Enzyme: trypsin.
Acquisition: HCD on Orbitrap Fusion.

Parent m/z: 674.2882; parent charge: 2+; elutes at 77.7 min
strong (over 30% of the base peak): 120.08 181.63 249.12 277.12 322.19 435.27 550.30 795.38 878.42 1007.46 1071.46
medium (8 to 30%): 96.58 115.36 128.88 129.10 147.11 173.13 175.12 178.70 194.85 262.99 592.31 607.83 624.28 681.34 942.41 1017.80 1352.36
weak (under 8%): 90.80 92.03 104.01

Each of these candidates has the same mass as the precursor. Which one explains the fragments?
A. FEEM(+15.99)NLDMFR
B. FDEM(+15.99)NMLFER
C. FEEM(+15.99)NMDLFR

C fits best. Matched b and y ions stand at 7 for A, 1 for B and 9 for C.

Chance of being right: 0.99
Peak identities:
- imm. F, 120.08
- y1+, 175.12
- a2+, 249.12
- b2+, 277.12
- y2+, 322.19
- y3+, 435.27
- y4+, 550.30
- y5+, 681.34
- y6+, 795.38
- y7-CH4SO+, 878.42
- y7+, 942.41
- y8-CH4SO+, 1007.46
- y8+, 1071.46